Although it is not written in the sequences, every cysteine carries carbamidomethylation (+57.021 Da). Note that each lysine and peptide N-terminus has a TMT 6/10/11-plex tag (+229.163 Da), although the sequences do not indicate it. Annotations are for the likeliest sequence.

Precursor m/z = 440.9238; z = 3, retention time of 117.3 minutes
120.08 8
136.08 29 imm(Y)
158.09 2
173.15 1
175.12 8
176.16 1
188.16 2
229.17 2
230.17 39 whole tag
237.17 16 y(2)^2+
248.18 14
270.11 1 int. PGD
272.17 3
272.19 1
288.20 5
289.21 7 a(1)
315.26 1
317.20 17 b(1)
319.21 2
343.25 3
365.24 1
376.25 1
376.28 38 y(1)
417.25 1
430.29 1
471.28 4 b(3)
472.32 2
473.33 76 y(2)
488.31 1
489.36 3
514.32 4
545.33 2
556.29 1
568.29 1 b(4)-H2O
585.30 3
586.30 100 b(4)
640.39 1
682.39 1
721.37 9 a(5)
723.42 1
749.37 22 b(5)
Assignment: SPGDYVPK
Conf.: confident
PTMs: only the fixed ones
Molecular formula: C55[13C]8H99N11[15N]2O17
Monoisotopic mass: 1319.7491 Da
Precursor mass error: +0.4 ppm
Explained intensity: 82%
Bonds covered: 6 of 7
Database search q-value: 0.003
Neutral mass: 1319.750 Da
Order taken from the database: P2-G3

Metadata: Biological source: Homo sapiens. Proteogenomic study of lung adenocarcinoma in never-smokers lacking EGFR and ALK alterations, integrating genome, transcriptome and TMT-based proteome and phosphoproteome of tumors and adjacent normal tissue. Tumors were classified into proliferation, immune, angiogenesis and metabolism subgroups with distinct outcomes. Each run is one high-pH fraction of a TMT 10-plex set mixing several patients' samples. The sample: material: lung tissue; clinical group: never-smoker lung adenocarcinoma without EGFR or ALK alteration; extract: tryptic peptides, high-pH reversed-phase fraction, global proteome; fraction: 19. The digestion used trypsin. Spectra were recorded on Q Exactive using HCD fragmentation.